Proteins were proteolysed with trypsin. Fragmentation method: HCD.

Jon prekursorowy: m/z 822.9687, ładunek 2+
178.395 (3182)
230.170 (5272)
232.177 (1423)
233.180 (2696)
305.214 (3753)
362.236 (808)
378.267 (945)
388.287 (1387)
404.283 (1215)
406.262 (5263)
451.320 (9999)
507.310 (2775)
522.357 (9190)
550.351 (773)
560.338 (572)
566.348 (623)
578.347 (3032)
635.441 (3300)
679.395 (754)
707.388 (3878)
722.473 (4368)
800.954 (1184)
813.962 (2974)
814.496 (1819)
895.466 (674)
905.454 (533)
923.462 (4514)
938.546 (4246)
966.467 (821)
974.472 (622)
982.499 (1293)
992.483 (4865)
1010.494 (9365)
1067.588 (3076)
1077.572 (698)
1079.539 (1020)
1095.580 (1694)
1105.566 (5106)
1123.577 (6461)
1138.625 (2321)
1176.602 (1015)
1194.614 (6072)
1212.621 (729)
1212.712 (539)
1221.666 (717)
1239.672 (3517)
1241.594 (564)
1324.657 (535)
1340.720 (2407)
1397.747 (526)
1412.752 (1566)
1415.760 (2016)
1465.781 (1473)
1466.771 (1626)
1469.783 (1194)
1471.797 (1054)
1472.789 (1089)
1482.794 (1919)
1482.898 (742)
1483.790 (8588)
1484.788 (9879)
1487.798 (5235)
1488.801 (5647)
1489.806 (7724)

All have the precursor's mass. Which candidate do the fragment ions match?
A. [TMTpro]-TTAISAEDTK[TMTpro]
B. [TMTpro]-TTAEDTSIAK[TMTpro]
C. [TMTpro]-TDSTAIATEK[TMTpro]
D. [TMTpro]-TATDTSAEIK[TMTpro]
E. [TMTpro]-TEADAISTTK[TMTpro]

Result: B, [TMTpro]-TTAEDTSIAK[TMTpro]. Matched b and y fragment ions: 8 for A, 16 for B, 4 for C, 6 for D and 4 for E.

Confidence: good, 95%
Peak annotations:
whole tag: 305.21
a1: 378.27
b1: 406.26
y1: 451.32
b2: 507.31
y2: 522.36
a3: 550.35
b3-H2O: 560.34
b3: 578.35
y3: 635.44
a4: 679.40
b4: 707.39
y4: 722.47
precursor-H2O++: 813.96
a6: 895.47
b6-H2O: 905.45
b6: 923.46
y6: 938.55
a7: 982.50
b7-H2O: 992.48
b7: 1010.49
y7: 1067.59
a8: 1095.58
b8-H2O: 1105.57
b8: 1123.58
y8: 1138.63
b9-H2O: 1176.60
b9: 1194.61
y9-H2O: 1221.67
y9: 1239.67